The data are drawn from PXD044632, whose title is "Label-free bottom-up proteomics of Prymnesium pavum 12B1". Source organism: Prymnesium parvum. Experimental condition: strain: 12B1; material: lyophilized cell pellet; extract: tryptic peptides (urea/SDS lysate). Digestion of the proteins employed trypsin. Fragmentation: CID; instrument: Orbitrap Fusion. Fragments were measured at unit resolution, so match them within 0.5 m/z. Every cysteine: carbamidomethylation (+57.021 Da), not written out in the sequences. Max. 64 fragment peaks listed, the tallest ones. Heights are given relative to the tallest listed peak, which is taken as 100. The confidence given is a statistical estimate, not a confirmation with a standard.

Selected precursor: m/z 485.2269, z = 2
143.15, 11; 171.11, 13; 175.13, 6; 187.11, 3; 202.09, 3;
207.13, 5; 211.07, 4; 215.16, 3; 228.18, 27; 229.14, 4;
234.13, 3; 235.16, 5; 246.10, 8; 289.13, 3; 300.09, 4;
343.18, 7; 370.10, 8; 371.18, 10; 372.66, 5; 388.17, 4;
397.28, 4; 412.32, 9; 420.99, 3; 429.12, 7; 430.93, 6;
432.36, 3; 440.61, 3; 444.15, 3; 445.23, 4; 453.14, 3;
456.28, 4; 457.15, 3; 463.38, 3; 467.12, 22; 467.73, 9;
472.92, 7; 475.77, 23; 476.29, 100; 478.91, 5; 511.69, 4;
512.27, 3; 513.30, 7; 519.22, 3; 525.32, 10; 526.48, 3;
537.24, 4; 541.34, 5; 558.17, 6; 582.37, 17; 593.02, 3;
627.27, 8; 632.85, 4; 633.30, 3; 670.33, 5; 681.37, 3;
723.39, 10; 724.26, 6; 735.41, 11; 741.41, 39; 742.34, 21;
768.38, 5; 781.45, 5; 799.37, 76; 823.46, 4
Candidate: GIGDTEYSK
Chance of being right: 0.99
Molecular formula: C41H64N10O17
Calculated monoisotopic mass: 968.4451 Da
Mass error: -6.0 ppm
Matched intensity: 45%
Order taken from the database: G1-I2
What each peak is: 143.15 = a2, 171.11 = b2, 228.18 = b3, 234.13 = y2, 343.18 = b4, 397.28 = y3, 444.15 = b5, 476.29 = precursor-H2O++, 627.27 = y5, 742.34 = y6, 781.45 = y7-H2O, 799.37 = y7, 823.46 = b8